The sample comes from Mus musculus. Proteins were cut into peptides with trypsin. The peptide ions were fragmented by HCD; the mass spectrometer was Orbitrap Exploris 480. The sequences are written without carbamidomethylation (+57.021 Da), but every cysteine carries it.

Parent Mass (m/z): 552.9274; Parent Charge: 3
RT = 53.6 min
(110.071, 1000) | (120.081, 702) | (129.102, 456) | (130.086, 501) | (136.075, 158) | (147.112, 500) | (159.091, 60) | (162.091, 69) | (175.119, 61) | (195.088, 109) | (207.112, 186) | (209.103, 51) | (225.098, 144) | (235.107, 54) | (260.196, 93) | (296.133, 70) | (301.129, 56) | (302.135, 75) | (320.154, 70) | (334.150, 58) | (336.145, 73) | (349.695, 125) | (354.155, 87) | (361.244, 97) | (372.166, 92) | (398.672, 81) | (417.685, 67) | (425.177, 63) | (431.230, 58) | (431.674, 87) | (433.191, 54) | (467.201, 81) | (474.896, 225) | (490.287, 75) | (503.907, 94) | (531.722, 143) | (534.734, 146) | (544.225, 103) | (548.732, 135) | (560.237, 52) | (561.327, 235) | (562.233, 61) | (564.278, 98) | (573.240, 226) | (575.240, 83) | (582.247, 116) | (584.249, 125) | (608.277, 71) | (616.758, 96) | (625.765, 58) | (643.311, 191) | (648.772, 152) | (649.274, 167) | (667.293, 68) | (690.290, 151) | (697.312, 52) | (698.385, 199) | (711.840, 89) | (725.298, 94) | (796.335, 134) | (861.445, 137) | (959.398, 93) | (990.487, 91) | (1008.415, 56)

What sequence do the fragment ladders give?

The precursor at m/z 552.9274, charge 3+, has a neutral mass of 1655.760 Da.

y series from the C-terminal end, starting value H2O + H+ (19.018):
y1 147.112: +128.094 = K
y2 260.196: +113.084 = L/I
y3 361.244: +101.048 = T
y4 490.287: +129.043 = E
y5 561.327: +71.040 = A
y6 698.385: +137.058 = H
y7 861.445: +163.060 = Y
y8 990.487: +129.042 = E
From the last y ion up to MH+: 666.28 = an unread stretch

The b-ion series, read from the N-terminus, with a start of 1.007 (one proton):
b2 235.107: +234.100 = a gap consistent with A + Y, or F + S, or H + P
b3 372.166: +137.059 = H
b? 667.293: +295.127 = an unread stretch
b? 796.335: +129.042 = E
b? 959.398: +163.063 = Y

Together the steps give [gap 234.100]H[gap 295.127]EYHAETLK, with each open stretch written as its mass. Each L may be isoleucine.

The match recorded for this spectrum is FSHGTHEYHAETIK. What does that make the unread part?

The gap of 234.100 is FS, calculated 234.100.
The gap of 295.127 is GTH, calculated 295.128.
The whole peptide comes to 1655.769 Da, against 1655.760 measured.

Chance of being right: 0.99
Explained peaks: immonium H (110.071), immonium F (120.081), y1-H2O (129.102), y1-NH3 (130.086), immonium Y (136.075), y1 (147.112), int HG (195.088), a2 (207.112), int HA (209.103), int SH (225.098), b2 (235.107), y2 (260.196), int HGT (296.133), int YH (301.129), int AET (302.135), b6^2 (334.150), y6^2 (349.695), b3-H2O (354.155), y3 (361.244), b3 (372.166), b7^2 (398.672), int GTHE (425.177), y7^2 (431.230), int HGTH (433.191), y12^3 (474.896), y4 (490.287), y13^3 (503.907), b9^2 (548.732), y5 (561.327), y9^2 (564.278), b10-H2O^2 (575.240), b10^2 (584.249), y11^2 (643.311), b11^2 (648.772), b11^2 13C (649.274), b6 (667.293), b12-H2O^2 (690.290), y6 (698.385), y12^2 (711.840), b7 (796.335), y7 (861.445), b8 (959.398), y8 (990.487)